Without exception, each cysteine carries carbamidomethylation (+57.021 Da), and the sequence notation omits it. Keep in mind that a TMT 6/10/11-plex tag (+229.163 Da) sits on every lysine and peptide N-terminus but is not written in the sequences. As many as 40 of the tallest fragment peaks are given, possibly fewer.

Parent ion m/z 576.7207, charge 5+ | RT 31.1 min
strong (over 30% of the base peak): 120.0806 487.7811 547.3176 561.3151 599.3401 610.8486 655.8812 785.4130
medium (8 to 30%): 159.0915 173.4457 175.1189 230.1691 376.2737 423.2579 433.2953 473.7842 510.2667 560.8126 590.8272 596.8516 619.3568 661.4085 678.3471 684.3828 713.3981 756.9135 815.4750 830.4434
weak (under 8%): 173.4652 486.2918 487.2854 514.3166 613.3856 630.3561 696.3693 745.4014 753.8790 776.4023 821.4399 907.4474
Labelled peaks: {"y1 +R": 175.1189, "y5": 619.3568, "y7 +PV": 815.4750, "y8(2+) +R": 486.2918, "y10(2+) +PE": 599.3401, "y11(2+) +I": 655.8812, "y12(2+) +D": 713.3981, "y13(2+) +S": 756.9135, "y14(2+) +F": 830.4434, "b3(2+) +KEE": 423.2579, "b4(2+) +E": 487.7811, "b5(2+) +F": 561.3151, "b6(2+) +V": 610.8486, "b7(2+) +F": 684.3828, "b9(2+) +SD": 785.4130, "y10-17(2+)": 590.8272, "y14-18(2+)": 821.4399, "b9-18(2+)": 776.4023, "Imm-F": 120.0806, "cleaved tag": 230.1691}
Plausible peptides:
- KEEEFVFSDIPERPVPSLFR | 0.99
Chemical formula: C128[13C]8H209N29[15N]2O37
Monoisotopic mass: 2878.5635 Da
Mass error: +1.3 ppm
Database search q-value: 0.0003
Observed mass: 2878.567 Da

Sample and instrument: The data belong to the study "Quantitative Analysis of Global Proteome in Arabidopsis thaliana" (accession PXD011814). Source species: Arabidopsis thaliana. Experimental condition: material: seedling. The digestion used trypsin. How were the spectra acquired? On Q Exactive, using HCD.